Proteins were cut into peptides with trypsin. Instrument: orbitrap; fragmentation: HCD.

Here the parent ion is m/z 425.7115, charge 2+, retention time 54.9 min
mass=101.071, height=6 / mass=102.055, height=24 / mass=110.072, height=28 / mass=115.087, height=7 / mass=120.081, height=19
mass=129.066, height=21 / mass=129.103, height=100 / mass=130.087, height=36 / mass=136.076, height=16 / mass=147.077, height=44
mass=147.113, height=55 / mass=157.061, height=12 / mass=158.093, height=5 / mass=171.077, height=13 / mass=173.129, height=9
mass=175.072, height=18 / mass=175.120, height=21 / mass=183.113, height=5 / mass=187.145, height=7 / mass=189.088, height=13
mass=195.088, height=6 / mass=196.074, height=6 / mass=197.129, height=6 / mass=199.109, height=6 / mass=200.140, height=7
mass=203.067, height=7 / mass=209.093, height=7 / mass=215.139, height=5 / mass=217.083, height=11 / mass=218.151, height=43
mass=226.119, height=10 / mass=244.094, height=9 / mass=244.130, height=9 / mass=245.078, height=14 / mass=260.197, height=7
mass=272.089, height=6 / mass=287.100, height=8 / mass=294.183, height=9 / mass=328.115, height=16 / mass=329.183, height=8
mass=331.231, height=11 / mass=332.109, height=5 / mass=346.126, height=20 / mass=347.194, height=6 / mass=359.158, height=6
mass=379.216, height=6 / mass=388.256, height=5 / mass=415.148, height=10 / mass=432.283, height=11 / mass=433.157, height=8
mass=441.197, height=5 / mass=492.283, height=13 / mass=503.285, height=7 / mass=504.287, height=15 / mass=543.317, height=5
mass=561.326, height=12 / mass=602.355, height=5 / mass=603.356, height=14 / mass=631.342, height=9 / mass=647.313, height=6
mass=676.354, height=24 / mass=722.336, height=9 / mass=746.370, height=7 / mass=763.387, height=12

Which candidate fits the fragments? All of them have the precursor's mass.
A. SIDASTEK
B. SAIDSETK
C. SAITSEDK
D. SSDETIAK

SSDETIAK, option D. Looking at matched b and y ions, we get 2 for A, 2 for B, 2 for C and 8 for D.

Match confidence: 99%
Identified fragments: 102.055 is Imm-E | 129.103 is y1-H2O+ | 130.087 is y1-NH3+ | 147.077 is a2+ | 147.113 is y1+ | 157.061 is b2-H2O+ | 175.072 is b2+ | 200.140 is y2-H2O+ | 218.151 is y2+ | 272.089 is b3-H2O+ | 328.115 is internal DET-H2O | 331.231 is y3+ | 332.109 is internal SDE | 346.126 is internal DET | 432.283 is y4+ | 433.157 is internal SDET | 543.317 is y5-H2O+ | 561.326 is y5+ | 676.354 is y6+ | 763.387 is y7+